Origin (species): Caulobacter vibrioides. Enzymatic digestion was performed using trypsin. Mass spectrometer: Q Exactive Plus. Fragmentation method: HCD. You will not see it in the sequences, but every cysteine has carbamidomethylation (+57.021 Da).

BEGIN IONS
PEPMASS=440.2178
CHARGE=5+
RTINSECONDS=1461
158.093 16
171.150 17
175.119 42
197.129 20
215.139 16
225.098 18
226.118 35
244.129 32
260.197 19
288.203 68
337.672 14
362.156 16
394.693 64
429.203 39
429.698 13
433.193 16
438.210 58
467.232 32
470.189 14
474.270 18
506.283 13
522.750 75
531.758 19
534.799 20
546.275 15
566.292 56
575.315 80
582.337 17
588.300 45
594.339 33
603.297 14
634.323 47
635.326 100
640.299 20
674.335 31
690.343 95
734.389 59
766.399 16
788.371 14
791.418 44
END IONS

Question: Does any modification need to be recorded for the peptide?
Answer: No, none.

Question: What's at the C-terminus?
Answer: R, arginine.

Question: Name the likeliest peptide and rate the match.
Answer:
* SHHALGANSFIEDKDTGELR | 0.99

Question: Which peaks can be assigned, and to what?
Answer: [(158.09, "y1-NH3"), (175.12, "y1"), (225.10, "b2"), (244.13, "DK internal"), (288.20, "y2"), (337.67, "b7++"), (362.16, "b3"), (394.69, "b8++"), (429.20, "b9-H2O++"), (429.70, "b9-NH3++"), (433.19, "b4"), (438.21, "b9++"), (467.23, "y8++"), (474.27, "y4"), (522.75, "y9-H2O++"), (531.76, "y9++"), (546.28, "b5"), (575.32, "y5"), (588.30, "y10++"), (603.30, "b6"), (674.34, "b7"), (690.34, "y6"), (788.37, "b8")]

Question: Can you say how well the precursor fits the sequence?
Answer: Calculation gives m/z 440.2185, hence an error of -1.5 ppm.